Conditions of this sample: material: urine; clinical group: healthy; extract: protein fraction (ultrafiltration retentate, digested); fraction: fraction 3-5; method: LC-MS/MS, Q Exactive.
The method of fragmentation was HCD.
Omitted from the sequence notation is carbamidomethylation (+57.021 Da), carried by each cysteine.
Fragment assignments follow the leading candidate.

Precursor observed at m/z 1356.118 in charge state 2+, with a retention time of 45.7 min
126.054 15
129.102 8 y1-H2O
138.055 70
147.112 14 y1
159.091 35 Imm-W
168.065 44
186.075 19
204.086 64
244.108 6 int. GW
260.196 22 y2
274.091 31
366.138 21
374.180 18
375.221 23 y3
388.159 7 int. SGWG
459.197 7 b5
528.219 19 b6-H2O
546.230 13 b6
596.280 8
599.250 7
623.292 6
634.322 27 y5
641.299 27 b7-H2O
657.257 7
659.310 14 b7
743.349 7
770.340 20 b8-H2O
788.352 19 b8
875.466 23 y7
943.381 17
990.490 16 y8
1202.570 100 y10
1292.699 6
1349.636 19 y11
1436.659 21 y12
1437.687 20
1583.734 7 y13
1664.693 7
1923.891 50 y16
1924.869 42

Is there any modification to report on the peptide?
No, there is none to report.

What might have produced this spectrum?
ASGWGSIEPENFSFPDDLQCVDLK (0.99)

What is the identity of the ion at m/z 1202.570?
m/z 1202.570 = y10; the last 10 residues (PDDLQCVDLK), charge 1+.

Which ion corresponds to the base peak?
The ion at m/z 1202.570 is y10, corresponding to the last 10 residues (PDDLQCVDLK), charge 1+.

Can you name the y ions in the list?
y1, y2, y3, y5, y7, y8, y10, y11, y12, y13 and y16.

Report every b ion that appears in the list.
b5, b6, b7 and b8.